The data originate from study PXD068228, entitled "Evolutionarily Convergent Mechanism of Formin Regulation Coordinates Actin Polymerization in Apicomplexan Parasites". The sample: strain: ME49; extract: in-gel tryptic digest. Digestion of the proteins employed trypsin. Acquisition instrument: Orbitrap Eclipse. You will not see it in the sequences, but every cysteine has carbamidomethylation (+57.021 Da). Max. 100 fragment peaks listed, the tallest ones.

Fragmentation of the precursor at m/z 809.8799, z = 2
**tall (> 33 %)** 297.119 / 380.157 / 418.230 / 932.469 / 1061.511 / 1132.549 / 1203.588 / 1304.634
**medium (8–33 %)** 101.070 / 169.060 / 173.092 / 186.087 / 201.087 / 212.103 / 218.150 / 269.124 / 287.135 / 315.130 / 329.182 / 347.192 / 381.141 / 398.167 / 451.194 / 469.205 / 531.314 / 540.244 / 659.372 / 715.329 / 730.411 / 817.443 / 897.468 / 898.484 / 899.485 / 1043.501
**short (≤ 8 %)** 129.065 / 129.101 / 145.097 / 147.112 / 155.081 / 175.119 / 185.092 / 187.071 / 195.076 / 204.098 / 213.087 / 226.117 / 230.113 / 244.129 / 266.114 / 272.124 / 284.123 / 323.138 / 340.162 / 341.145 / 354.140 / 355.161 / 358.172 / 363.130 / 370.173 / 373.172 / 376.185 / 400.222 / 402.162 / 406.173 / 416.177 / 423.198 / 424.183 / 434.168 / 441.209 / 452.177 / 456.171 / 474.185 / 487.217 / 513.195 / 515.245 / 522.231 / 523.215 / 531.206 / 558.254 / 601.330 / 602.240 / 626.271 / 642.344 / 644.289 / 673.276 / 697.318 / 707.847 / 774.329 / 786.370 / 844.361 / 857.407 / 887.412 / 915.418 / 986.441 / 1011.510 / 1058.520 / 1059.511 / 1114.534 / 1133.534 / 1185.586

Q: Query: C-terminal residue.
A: Lysine, symbol K.

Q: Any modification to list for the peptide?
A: None to report.

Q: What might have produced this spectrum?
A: EGQTAAEDSAQIAEAK (prob. 0.99)

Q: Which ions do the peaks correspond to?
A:
1132.549  y11
1061.511  y10
1203.588  y12
932.469  y9
418.230  y4
1304.634  y13
297.119  b3-H2O
817.443  y8
398.167  b4-H2O
531.314  y5
186.087  internal-GQ
469.205  b5-H2O
218.150  y2
315.130  b3
101.070  Imm-Q
347.192  y3
1043.501  y10-H2O
169.060  b2-H2O
201.087  internal-AE
659.372  y6
173.092  internal-TA
730.411  y7
287.135  a3
329.182  y3-H2O
540.244  b6-H2O
212.103  internal-QT-H2O
129.101  y1-H2O
416.177  b4
402.162  internal-DSAQ
230.113  internal-QT
147.112  y1
226.117  internal-TAA-H2O
1114.534  y11-H2O
487.217  b5
358.172  internal-GQTA
707.847  y14-H2O^2+
155.081  internal-TA-H2O
558.254  b6
272.124  internal-AAE
1185.586  y12-H2O
642.344  y6-NH3
145.097  internal-TA-CO
400.222  y4-H2O
244.129  internal-TAA
373.172  internal-TAAE
187.071  b2